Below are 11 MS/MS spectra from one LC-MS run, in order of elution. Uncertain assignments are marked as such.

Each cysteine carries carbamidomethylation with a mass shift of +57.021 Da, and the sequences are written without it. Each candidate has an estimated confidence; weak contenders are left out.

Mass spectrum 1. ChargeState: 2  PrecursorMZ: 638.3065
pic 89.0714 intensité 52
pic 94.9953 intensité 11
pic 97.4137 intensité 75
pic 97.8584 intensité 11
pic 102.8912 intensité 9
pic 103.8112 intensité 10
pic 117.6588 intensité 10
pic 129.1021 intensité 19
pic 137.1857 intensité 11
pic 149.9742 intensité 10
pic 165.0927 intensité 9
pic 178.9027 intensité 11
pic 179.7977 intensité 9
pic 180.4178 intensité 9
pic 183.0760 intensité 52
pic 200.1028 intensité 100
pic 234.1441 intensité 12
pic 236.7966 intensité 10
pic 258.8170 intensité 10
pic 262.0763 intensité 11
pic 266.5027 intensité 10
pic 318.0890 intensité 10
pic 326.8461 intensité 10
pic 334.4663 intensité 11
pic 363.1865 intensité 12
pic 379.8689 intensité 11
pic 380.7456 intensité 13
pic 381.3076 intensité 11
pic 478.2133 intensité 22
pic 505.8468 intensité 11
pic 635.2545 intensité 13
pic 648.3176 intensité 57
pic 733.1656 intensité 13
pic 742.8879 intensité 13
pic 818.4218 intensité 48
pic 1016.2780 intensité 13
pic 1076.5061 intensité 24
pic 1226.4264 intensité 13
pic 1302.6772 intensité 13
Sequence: AQEEGIGIDESK - very high
Share of listed intensity explained: 44%; Bond coverage: 6 of 11; Order taken from the database: A1-Q2, G5-I6, G7-I8, S11-K12
Marked peaks:
129.1021  y1-H2O
183.0760  b2-NH3
200.1028  b2
234.1441  y2
363.1865  y3
478.2133  y4
648.3176  y6
818.4218  y8
1076.5061  y10

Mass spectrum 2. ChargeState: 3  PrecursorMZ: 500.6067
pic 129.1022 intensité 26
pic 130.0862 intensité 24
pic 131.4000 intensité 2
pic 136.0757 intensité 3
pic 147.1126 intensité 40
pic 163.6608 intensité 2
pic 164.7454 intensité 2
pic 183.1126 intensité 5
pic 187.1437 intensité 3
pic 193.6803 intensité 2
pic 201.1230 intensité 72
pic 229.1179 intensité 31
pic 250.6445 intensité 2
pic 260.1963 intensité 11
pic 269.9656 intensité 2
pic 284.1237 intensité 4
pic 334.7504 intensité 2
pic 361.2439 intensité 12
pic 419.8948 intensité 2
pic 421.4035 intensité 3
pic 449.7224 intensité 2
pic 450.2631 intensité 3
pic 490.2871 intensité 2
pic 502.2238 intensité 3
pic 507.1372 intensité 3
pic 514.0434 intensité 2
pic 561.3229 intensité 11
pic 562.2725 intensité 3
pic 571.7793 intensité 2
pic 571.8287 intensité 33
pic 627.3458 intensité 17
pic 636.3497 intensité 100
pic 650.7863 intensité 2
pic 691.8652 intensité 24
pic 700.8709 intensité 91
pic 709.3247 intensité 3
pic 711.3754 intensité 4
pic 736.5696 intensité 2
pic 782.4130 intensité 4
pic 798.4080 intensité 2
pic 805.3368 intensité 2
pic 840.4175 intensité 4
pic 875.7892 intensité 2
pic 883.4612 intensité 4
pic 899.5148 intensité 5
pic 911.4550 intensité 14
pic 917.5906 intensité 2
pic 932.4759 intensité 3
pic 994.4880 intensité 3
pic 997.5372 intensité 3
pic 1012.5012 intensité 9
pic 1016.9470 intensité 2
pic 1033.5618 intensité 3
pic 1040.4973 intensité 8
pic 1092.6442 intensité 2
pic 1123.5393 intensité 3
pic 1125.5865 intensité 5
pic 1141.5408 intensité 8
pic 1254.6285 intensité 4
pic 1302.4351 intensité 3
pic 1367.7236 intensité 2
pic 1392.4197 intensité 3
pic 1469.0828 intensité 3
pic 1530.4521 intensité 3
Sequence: VEESRPGAIAETLK - very high
Share of listed intensity explained: 76%; Bond coverage: 9 of 13; Order taken from the database: S4-R5, P6-I9
Marked peaks:
129.1022  y1-H2O
130.0862  y1-NH3
147.1126  y1
201.1230  a2
229.1179  b2
260.1963  y2
361.2439  y3
450.2631  y9^2+
490.2871  y4
502.2238  EESR internal
561.3229  y5
571.8287  y11^2+
627.3458  y12-H2O^2+
636.3497  y12^2+
691.8652  y13-H2O^2+
700.8709  y13^2+
899.5148  y9

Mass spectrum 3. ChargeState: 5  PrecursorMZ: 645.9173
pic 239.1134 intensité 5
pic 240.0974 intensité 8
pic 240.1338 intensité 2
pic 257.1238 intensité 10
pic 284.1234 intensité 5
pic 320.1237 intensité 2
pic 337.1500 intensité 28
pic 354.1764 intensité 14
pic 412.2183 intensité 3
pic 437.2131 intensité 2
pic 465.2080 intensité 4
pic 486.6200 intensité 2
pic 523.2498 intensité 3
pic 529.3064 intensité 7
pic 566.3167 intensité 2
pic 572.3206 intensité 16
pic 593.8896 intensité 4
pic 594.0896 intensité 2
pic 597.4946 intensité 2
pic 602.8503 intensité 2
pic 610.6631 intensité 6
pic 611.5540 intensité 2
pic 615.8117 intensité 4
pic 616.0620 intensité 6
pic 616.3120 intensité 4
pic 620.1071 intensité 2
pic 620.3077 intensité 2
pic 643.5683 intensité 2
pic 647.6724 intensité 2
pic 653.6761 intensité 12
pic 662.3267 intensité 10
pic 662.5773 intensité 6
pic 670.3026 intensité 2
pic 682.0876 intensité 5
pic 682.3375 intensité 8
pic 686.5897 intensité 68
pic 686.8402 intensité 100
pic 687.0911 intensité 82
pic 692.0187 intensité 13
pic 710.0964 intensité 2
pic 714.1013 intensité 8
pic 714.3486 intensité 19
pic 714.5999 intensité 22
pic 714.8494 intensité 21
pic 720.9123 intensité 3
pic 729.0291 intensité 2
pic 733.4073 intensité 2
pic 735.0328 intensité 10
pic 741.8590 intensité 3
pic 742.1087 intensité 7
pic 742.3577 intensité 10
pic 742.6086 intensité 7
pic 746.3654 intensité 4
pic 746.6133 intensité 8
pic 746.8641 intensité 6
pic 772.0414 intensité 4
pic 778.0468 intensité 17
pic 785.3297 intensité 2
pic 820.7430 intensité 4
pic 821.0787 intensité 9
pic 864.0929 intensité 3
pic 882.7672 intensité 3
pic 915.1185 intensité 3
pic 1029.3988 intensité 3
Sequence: EPQQPGEKEEDEDEQPRPIPFPRPQPR - high
Share of listed intensity explained: 26%; Bond coverage: 13 of 26; Order taken from the database: P2-Q4, G6-E7, P16-R17, P18-R27
Marked peaks:
284.1234  PGE internal
337.1500  b3-H2O
354.1764  PQQ internal
412.2183  PGEK internal
465.2080  b4-H2O
486.6200  y12^3+
529.3064  y13^3+
572.3206  y14^3+
602.8503  y10^2+
610.6631  y15^3+
620.1071  y26^5+
620.3077  y26^5+ 13C
653.6761  y16^3+
670.3026  PGEKEE internal
692.0187  y17^3+
720.9123  y12-NH3^2+
733.4073  y6-NH3
735.0328  y18^3+
778.0468  y19^3+
820.7430  y20^3+
821.0787  y20^3+ 13C
882.7672  y22^3+
915.1185  y23^3+

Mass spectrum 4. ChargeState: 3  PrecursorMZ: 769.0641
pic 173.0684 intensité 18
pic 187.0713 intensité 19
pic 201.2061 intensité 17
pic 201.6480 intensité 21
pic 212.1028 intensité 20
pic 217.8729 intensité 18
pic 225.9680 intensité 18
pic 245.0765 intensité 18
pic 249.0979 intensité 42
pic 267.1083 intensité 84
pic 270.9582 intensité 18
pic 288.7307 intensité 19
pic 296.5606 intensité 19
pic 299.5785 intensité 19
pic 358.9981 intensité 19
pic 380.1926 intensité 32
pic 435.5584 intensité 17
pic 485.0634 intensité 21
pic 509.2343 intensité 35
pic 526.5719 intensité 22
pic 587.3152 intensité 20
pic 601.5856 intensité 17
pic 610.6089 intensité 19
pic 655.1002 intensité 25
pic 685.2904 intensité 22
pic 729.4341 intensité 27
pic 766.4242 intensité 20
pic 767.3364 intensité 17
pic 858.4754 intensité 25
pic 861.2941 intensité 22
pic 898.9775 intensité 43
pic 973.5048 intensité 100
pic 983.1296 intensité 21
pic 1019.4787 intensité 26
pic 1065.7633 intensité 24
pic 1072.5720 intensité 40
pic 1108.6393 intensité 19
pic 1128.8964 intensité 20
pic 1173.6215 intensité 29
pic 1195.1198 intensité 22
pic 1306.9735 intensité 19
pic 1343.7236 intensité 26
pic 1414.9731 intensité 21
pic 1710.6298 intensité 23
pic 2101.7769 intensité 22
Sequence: EHLEPNLEGLTVDEAIQNKR - very high
Share of listed intensity explained: 50%; Bond coverage: 10 of 19; Order taken from the database: E1-H2, P5-E8, A15-R20
Marked peaks:
187.0713  EG internal
212.1028  PN internal
245.0765  DE internal
249.0979  b2-H2O
267.1083  b2
380.1926  b3
509.2343  b4
587.3152  y10^2+
729.4341  y6
858.4754  y7
898.9775  y16^2+
973.5048  y8
1019.4787  b9
1072.5720  y9
1173.6215  y10
1343.7236  y12

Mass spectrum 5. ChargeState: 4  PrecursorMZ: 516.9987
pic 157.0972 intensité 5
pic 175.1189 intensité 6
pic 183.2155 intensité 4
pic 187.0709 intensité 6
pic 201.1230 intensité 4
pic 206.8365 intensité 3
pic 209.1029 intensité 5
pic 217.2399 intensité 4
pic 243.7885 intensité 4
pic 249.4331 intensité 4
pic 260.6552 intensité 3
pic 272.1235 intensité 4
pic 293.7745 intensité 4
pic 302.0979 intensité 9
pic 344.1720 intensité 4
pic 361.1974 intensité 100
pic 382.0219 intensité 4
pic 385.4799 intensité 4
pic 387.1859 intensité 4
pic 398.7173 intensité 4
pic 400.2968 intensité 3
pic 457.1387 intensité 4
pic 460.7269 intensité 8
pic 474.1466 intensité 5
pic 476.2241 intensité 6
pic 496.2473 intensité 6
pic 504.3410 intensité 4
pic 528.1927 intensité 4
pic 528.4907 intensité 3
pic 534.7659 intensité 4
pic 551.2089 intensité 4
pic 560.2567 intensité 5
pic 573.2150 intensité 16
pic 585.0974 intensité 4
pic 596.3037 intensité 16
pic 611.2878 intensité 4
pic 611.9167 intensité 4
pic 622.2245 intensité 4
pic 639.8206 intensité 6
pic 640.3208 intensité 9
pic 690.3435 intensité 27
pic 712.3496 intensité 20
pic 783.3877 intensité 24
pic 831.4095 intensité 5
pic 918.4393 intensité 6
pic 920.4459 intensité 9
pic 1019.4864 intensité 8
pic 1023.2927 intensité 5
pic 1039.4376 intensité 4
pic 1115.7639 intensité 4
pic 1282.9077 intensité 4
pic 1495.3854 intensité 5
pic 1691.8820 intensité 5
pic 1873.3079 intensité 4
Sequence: VGDADDITSSLAHAHVDWR - very high
Share of listed intensity explained: 67%; Bond coverage: 13 of 18; Order taken from the database: V1-G2, A4-D6, S10-L11, H15-V16
Marked peaks:
157.0972  b2
175.1189  y1
187.0709  DA internal
201.1230  SL internal
209.1029  AH internal
272.1235  b3
302.0979  DAD internal
344.1720  y2-NH3
361.1974  y2
460.7269  y7^2+
476.2241  y3
496.2473  y8^2+
573.2150  b6
596.3037  y10^2+
639.8206  y11^2+
640.3208  y11^2+ 13C
690.3435  y12^2+
712.3496  y5
783.3877  y6
920.4459  y7

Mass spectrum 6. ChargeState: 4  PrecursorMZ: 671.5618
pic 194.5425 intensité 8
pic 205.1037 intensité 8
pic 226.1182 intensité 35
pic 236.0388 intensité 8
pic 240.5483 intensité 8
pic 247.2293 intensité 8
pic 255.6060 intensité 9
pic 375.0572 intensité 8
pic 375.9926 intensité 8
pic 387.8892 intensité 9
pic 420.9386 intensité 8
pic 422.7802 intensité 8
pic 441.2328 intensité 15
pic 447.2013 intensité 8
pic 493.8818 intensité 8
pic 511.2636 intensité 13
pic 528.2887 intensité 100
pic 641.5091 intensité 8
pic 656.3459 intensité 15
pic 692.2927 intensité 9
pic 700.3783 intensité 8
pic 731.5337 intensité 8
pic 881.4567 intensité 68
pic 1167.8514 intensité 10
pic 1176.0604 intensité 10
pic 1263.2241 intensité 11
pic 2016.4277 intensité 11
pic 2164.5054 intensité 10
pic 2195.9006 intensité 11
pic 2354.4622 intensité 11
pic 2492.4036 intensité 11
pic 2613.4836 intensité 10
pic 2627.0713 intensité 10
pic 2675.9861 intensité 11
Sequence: GIFGM[Oxidation]IYPGCPSTFEEPQQPQQR - low
Marked peaks:
226.1182  PQ internal
441.2328  y7^2+
511.2636  y4-NH3
528.2887  y4
656.3459  y5
881.4567  y7

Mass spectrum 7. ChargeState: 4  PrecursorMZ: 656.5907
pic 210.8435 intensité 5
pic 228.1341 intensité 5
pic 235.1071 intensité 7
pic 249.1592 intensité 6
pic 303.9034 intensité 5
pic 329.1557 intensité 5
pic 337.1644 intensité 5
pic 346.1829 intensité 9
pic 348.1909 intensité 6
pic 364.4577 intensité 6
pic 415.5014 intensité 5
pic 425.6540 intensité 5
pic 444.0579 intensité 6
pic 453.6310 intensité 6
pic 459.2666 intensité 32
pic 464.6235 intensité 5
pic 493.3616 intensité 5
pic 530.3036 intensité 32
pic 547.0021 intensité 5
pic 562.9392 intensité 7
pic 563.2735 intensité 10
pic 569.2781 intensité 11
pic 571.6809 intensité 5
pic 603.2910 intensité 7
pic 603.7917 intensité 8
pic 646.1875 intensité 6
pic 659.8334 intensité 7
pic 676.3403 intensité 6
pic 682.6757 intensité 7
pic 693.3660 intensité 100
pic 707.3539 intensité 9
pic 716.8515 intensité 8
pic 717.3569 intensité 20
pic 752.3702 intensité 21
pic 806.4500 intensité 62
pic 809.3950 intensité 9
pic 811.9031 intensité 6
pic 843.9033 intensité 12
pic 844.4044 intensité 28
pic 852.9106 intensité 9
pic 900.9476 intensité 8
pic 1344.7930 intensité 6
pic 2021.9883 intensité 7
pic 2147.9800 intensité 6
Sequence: KNAM[Oxidation]FVPHYTLNANSIIYALNGR - very high
Share of listed intensity explained: 72%; Bond coverage: 12 of 22; Order taken from the database: K1-V6, P7-T10, N21-R23
Marked peaks:
228.1341  LN internal
235.1071  YA internal
329.1557  y3-NH3
346.1829  y3
348.1909  IYA internal
459.2666  y4
530.3036  y5
603.2910  b10^2+
603.7917  b10^2+ 13C
659.8334  b11^2+
676.3403  y6-NH3
693.3660  y6
707.3539  b6
716.8515  b12^2+
752.3702  b13^2+
806.4500  y7
809.3950  b14^2+
843.9033  b15-H2O^2+
844.4044  b15-NH3^2+
852.9106  b15^2+
900.9476  b16-NH3^2+

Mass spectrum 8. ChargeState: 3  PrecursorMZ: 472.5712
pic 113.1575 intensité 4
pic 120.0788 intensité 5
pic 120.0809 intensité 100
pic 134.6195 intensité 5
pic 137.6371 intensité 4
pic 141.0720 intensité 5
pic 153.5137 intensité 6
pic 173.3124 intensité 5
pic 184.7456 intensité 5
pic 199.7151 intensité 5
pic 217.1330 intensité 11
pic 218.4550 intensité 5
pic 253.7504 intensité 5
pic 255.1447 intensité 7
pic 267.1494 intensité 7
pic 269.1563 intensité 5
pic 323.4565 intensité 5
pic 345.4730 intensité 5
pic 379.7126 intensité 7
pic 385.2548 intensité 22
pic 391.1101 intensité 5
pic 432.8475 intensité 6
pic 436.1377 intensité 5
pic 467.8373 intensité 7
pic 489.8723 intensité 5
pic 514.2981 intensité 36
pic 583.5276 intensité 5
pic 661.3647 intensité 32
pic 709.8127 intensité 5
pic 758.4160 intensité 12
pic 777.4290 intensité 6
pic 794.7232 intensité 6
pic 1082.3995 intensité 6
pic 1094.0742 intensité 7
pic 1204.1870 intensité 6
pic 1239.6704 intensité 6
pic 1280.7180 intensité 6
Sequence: ESFFFPFELPR - high
Share of listed intensity explained: 56%; Bond coverage: 4 of 10; Order taken from the database: E1-F5, L9-R11
Marked peaks:
120.0809  immonium F
255.1447  y2-NH3
379.7126  y6^2+
385.2548  y3
514.2981  y4
661.3647  y5
758.4160  y6

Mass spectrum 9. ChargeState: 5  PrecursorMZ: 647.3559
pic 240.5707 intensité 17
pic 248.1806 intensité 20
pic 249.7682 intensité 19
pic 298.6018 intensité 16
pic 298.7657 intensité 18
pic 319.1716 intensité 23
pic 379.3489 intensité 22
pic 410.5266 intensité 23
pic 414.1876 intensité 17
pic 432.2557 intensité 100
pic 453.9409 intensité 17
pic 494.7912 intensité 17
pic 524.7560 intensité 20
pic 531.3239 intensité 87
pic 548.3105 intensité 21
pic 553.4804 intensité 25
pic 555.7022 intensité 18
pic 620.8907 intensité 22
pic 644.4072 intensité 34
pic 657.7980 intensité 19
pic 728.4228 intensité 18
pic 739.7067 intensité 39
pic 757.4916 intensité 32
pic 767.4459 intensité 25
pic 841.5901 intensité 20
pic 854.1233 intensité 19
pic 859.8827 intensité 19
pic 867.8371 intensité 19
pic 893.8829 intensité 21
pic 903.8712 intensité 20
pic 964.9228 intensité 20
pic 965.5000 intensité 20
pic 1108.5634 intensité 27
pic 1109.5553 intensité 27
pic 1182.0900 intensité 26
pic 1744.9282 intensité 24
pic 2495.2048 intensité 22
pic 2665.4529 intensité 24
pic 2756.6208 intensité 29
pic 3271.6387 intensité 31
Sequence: VVELM[Oxidation]AKPNTLFLPHHADADFLLLVLSGR - high
Share of listed intensity explained: 32%; Bond coverage: 7 of 28; Order taken from the database: V1-D20, S27-R29
Marked peaks:
319.1716  y3
432.2557  y4
531.3239  y5
644.4072  y6
757.4916  y7
1108.5634  b20^2+
1182.0900  b21^2+

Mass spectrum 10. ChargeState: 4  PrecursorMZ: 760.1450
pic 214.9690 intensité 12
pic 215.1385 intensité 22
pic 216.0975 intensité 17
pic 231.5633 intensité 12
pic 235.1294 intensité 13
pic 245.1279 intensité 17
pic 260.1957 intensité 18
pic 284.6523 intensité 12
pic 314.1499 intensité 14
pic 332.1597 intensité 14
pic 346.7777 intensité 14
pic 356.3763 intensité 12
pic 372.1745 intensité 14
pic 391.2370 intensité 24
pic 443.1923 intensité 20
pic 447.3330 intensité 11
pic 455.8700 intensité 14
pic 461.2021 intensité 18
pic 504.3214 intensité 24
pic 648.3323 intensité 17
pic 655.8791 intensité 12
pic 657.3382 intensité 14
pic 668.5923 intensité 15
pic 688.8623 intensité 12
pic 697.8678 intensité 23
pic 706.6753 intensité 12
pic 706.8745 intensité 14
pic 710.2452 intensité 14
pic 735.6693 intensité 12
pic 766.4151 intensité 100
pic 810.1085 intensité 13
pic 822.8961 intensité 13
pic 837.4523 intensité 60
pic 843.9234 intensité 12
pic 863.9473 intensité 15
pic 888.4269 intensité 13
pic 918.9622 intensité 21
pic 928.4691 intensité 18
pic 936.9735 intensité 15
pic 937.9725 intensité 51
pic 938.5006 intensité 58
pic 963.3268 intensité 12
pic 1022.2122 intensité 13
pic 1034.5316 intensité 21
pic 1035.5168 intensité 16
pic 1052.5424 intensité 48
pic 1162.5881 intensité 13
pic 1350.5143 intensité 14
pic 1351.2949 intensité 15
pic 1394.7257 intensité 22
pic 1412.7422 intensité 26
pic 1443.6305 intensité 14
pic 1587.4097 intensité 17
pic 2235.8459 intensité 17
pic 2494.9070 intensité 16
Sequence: ELELDKFITHSVPFSEINTAFDLMLK - high
Share of listed intensity explained: 56%; Bond coverage: 11 of 25; Order taken from the database: E1-E3, L4-S11, P13-E16, F21-D22, L25-K26
Marked peaks:
215.1385  a2
216.0975  NT internal
245.1279  PF internal
260.1957  y2
314.1499  PFS-H2O internal
332.1597  PFS internal
372.1745  b3
391.2370  y3
461.2021  PFSE internal
504.3214  y4
648.3323  b11-H2O^2+
657.3382  b11^2+
697.8678  b12-H2O^2+
706.8745  b12^2+
766.4151  y6
837.4523  y7
936.9735  b16^2+
938.5006  y8
1034.5316  y9-H2O
1035.5168  y9-NH3
1052.5424  y9
1394.7257  b12-H2O
1412.7422  b12

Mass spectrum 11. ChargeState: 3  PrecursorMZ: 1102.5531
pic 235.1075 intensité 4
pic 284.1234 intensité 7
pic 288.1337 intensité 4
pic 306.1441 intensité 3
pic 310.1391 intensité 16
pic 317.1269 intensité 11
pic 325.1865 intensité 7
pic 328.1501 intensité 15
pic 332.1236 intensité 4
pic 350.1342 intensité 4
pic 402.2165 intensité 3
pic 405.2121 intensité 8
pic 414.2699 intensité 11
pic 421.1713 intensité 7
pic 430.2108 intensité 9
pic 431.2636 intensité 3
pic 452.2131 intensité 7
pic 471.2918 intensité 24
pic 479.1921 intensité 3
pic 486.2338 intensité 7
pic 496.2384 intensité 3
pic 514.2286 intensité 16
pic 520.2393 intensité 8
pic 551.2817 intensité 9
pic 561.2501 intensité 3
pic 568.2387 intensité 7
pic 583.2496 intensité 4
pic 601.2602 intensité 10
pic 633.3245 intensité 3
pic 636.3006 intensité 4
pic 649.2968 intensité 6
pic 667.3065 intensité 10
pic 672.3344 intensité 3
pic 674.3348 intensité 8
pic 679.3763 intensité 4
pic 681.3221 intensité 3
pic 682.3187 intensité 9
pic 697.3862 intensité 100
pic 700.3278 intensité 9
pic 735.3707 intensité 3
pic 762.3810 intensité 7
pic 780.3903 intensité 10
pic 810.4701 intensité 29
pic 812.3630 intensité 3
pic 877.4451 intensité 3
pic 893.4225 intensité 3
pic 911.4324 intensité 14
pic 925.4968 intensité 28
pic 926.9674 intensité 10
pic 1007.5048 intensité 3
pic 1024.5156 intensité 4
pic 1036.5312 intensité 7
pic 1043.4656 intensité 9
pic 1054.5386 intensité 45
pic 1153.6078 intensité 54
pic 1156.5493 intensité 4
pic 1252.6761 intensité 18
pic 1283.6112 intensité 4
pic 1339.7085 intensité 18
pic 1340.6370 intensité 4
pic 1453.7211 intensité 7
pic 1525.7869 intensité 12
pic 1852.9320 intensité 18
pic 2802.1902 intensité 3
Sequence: FDSFAVIMLCVGIPTEWSVVEDLPEGPAVK - very high
Share of listed intensity explained: 88%; Bond coverage: 19 of 29; Order taken from the database: F1-S3, F4-A5, C10-V11, P14-E16, P24-E25, P27-K30
Marked peaks:
235.1075  a2
284.1234  PEG internal
288.1337  SFA-H2O internal
306.1441  SFA internal
310.1391  PTE-H2O internal
317.1269  CVG internal
325.1865  GPAV internal
328.1501  PTE internal
332.1236  b3-H2O
350.1342  b3
405.2121  SFAV internal
414.2699  y4
421.1713  DSFA internal
430.2108  LCVG internal
431.2636  FAVI internal
452.2131  PEGPA internal
471.2918  y5
479.1921  b4-H2O
514.2286  PTEW internal
551.2817  PEGPAV internal
568.2387  b5
601.2602  PTEWS internal
649.2968  b6-H2O
667.3065  b6
679.3763  y7-H2O
697.3862  y7
700.3278  PTEWSV internal
762.3810  b7-H2O
780.3903  b7
810.4701  y8
893.4225  b8-H2O
911.4324  b8
925.4968  y9
926.9674  y17^2+
1024.5156  b9
1036.5312  y10-H2O
1054.5386  y10
1153.6078  y11
1252.6761  y12
1283.6112  b11
1339.7085  y13
1340.6370  b12
1453.7211  b13
1525.7869  y14
1852.9320  y17

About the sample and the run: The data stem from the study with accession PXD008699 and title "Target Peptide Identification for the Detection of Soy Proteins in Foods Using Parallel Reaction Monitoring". The sample analysed here came from Glycine max. Sample details: material: seed (soy ingredient); extract: Tris-HCl urea DTT PVPP buffer, tryptic digest. Digestion was done with trypsin. Instrument = Q Exactive; fragmentation = HCD.